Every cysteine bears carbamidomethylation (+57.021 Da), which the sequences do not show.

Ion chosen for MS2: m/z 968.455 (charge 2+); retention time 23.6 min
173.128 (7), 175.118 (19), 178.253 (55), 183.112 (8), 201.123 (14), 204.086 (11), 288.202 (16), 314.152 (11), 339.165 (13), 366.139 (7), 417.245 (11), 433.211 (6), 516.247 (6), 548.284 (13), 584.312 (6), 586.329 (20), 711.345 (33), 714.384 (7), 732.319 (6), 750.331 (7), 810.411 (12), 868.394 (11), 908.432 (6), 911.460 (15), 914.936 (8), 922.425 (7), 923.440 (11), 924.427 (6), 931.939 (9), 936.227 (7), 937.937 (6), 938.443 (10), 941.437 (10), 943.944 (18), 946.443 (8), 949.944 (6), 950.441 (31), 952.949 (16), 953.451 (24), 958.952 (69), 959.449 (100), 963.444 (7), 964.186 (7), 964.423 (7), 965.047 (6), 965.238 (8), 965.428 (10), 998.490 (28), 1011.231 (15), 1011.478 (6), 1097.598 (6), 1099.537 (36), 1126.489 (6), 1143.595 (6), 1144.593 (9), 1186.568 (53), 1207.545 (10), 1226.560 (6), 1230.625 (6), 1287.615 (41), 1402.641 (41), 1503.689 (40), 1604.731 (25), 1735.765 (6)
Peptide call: unassigned

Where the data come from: Biological source: Homo sapiens. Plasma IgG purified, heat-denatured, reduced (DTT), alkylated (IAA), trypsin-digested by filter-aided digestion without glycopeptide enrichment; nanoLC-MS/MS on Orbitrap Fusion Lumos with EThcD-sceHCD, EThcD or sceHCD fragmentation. Proteins were proteolysed with trypsin. Fragmentation was carried out by HCD, with Orbitrap Fusion Lumos as the instrument.